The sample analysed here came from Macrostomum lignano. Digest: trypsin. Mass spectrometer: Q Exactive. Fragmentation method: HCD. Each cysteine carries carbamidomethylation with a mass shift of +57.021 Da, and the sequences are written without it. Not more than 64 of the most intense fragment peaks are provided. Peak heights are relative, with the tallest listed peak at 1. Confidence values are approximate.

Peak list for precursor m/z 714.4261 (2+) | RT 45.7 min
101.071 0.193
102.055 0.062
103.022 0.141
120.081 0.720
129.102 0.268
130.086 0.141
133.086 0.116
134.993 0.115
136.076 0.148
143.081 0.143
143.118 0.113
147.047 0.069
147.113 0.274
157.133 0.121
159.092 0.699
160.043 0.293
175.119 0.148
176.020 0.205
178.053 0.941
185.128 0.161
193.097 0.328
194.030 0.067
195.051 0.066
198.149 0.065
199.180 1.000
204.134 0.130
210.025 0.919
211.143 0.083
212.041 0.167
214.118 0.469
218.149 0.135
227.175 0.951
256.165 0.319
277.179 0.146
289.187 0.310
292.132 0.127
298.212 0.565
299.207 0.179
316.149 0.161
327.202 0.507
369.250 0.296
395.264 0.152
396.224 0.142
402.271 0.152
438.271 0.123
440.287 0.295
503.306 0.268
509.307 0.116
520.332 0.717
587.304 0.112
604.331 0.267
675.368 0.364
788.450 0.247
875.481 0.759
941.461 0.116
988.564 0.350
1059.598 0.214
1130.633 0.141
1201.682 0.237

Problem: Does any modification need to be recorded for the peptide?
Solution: No modification to report.

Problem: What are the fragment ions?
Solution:
147.113,y1 +K
218.149,y2 +A
289.187,y3 +A
402.271,y4 +I
604.331,y6 +SD
675.368,y7 +A
788.450,y8 +L
875.481,y9 +S
988.564,y10 +L
1059.598,y11 +A
1130.633,y12 +A
1201.682,y13 +A
227.175,b2 +LL
298.212,b3 +A
369.250,b4 +A
440.287,b5 +A
129.102,y1-18
130.086,y1-17
587.304,y6-17
199.180,a2
143.081,int. AA
157.133,int. LA-28
185.128,int. LA
214.118,int. AAA
256.165,int. LAA
316.149,int. SDI
327.202,int. LAAA

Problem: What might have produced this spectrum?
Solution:
- LLAAALSLASDIAAK [99%]